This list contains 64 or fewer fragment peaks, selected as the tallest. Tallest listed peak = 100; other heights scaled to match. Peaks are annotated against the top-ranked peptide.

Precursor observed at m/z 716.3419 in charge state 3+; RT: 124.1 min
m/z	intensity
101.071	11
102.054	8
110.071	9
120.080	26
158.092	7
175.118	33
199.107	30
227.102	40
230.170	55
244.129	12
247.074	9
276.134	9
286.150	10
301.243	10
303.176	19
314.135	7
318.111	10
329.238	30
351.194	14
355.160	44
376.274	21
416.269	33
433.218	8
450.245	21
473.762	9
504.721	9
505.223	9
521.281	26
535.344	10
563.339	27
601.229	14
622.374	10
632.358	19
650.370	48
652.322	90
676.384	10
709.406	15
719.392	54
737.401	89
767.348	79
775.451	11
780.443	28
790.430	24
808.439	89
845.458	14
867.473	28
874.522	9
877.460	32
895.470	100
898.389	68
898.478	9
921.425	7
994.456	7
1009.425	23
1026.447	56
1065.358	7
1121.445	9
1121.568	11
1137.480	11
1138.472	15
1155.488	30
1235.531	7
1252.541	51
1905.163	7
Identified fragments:
- 101.071: imm Q
- 102.054: imm E
- 120.080: imm F
- 158.092: y1-NH3
- 175.118: y1
- 199.107: int(PE-CO)
- 227.102: int(PE)
- 230.170: intact tag
- 247.074: int(MD)
- 276.134: int(FQ)
- 286.150: y2-NH3
- 301.243: a1
- 303.176: y2
- 314.135: int(SPE)
- 318.111: int(DMA)
- 329.238: b1
- 355.160: int(PEQ)
- 416.269: b2
- 433.218: y3-NH3
- 450.245: y3
- 504.721: y8-H2O++
- 505.223: y8-H2O++ isotope
- 521.281: y4
- 535.344: a3
- 563.339: b3
- 601.229: int(PEQMD)
- 622.374: a4
- 632.358: b4-H2O
- 650.370: b4
- 652.322: y5
- 709.406: a5
- 719.392: b5-H2O
- 737.401: b5
- 767.348: y6
- 780.443: a6
- 790.430: b6-H2O
- 808.439: b6
- 867.473: a7
- 877.460: b7-H2O
- 895.470: b7
- 898.389: y7
- 1009.425: y8-NH3
- 1026.447: y8
- 1121.568: b9
- 1137.480: y9-H2O
- 1138.472: y9-NH3
- 1155.488: y9
- 1252.541: y10
Leading candidate: (tmt)-VSFSSASPEQMDMAFQR, confident
Mods: a TMT 6/10/11-plex tag on the N-terminus | Calculated mass: 2146.0026 Da | Intensity explained: 90% | Protein match: Aminotransferase class I/classII large domain-containing protein (AADAT, A0ABI7WUM6) | Position in protein: 400-416 | Organism: Felis catus | Observed mass: 2146.004 Da

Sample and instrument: The sample under study is from Felis catus. The sample: material: kidney cortex. Peptides were generated by digestion with trypsin. The data come from Orbitrap Fusion Lumos.